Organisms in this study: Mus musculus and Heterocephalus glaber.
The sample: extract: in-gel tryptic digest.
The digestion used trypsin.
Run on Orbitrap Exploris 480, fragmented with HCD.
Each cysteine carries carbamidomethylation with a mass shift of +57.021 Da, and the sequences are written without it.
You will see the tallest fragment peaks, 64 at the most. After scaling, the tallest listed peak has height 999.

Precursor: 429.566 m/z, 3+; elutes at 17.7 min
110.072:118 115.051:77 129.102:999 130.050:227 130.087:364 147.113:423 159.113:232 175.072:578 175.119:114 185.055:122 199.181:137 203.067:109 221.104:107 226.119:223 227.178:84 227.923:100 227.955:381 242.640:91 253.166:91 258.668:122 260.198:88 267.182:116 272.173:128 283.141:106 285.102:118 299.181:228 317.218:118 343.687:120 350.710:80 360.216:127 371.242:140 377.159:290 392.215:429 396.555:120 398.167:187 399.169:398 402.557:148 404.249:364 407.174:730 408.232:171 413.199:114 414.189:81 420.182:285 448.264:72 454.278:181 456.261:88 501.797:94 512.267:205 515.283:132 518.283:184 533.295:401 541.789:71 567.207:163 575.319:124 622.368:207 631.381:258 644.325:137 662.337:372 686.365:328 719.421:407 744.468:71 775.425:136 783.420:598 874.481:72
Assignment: M[Oxidation]HKVLQ[Deamidated]ESGLK 98%
Modifications: oxidation on M1 and deamidation on Q6
Chemical formula: C55H95N15O18S
Monoisotopic mass: 1285.6700 Da
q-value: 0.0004
Measured neutral mass: 1285.676 Da
Assigned peaks: [(147.11, "y1"), (260.20, "y2"), (317.22, "y3"), (159.11, "y3²⁺"), (404.25, "y4"), (533.30, "y5"), (662.34, "y6"), (775.43, "y7"), (874.48, "y8"), (501.80, "y9²⁺"), (285.10, "b2"), (413.20, "b3"), (512.27, "b4"), (129.10, "y1-H2O"), (130.09, "y1-NH3"), (515.28, "y5-H2O"), (644.33, "y6-H2O"), (221.10, "b2-CH4SO"), (448.26, "b4-CH4SO"), (408.23, "parent-CH4SO³⁺"), (110.07, "immonium H")]